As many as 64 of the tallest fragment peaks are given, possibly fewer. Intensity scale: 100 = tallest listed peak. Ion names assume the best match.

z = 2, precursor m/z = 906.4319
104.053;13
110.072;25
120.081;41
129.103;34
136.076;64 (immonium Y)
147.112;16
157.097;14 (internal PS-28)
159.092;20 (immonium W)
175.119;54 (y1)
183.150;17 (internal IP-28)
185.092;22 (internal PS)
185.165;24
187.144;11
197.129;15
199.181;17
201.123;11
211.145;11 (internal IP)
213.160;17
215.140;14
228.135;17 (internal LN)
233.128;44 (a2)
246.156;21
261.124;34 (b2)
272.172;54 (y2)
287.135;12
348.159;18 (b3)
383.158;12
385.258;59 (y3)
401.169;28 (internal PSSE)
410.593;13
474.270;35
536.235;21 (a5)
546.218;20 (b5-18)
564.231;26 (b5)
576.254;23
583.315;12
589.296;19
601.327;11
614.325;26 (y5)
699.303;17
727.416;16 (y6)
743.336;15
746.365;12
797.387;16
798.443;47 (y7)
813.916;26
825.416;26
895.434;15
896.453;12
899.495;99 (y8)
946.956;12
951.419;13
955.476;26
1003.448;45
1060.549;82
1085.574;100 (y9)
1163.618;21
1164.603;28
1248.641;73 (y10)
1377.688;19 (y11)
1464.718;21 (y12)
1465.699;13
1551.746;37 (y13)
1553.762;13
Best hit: YPSSEYWTALNDIPR 99%
Molecular formula: C83H118N20O26; Theoretical neutral mass: 1810.8526 Da; Mass error: -1.9 ppm; Explained intensity: 55%; Precursor neutral mass: 1810.849 Da

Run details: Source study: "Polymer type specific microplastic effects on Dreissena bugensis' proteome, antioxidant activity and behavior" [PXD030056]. The biological material was derived from Dreissena rostriformis bugensis. Sample conditions: material: digestive gland. For digestion, trypsin was used. Spectra were acquired on Q Exactive HF-X.